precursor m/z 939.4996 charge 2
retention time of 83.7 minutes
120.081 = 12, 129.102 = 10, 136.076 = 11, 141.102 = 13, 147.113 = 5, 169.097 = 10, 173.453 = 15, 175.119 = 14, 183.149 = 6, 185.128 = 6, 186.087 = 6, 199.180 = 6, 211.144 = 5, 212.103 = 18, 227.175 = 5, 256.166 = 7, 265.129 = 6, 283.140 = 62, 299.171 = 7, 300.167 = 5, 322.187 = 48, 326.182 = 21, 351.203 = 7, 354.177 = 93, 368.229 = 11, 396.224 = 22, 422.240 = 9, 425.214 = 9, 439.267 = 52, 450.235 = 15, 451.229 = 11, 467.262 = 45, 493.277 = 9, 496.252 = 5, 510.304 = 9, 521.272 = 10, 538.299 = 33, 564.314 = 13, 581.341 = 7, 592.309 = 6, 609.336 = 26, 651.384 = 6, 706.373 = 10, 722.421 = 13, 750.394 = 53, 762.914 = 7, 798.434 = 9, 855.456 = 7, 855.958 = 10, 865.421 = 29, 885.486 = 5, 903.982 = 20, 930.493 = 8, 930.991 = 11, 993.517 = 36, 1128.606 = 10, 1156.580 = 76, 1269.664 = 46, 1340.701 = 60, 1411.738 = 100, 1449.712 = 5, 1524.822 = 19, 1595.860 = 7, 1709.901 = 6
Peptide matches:
#1 APNAIAALYKDWLEFR (confidence 50%)
#2 APNAIAALYKDWIEFR (confidence 50%)
I/L variants: identical fragment masses.
Peak assignments (best match): immonium F at 120.081 | immonium Y at 136.076 | a2 at 141.102 | b2 at 169.097 | y1 at 175.119 | AI internal at 185.128 | NA internal at 186.087 | PN internal at 212.103 | AIA internal at 256.166 | b3-H2O at 265.129 | b3 at 283.140 | NAI internal at 299.171 | y2 at 322.187 | a4 at 326.182 | b4 at 354.177 | PNAI internal at 396.224 | a5 at 439.267 | b5-NH3 at 450.235 | y3 at 451.229 | b5 at 467.262 | a6 at 510.304 | b6-NH3 at 521.272 | b6 at 538.299 | y4 at 564.314 | a7 at 581.341 | b7-NH3 at 592.309 | b7 at 609.336 | y11^2 at 706.373 | b8 at 722.421 | y5 at 750.394 | y12^2 at 762.914 | y13^2 at 798.434 | y14^2 at 855.456 | y14^2 iso1 at 855.958 | y6 at 865.421 | b9 at 885.486 | y15^2 at 903.982 | precursor-H2O^2 at 930.493 | precursor-NH3^2 at 930.991 | y7 at 993.517 | b11 at 1128.606 | y8 at 1156.580 | y9 at 1269.664 | y10 at 1340.701 | y11 at 1411.738 | y12 at 1524.822 | y13 at 1595.860 | y14 at 1709.901

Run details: The study's record names Sulfurospirillum multivorans and Sulfurospirillum cavolei NBRC 109482. Experimental condition: material: cells; extract: crude extract, short SDS gel cleanup. The digesting enzyme was trypsin. Which instrument and fragmentation? Orbitrap Fusion and HCD.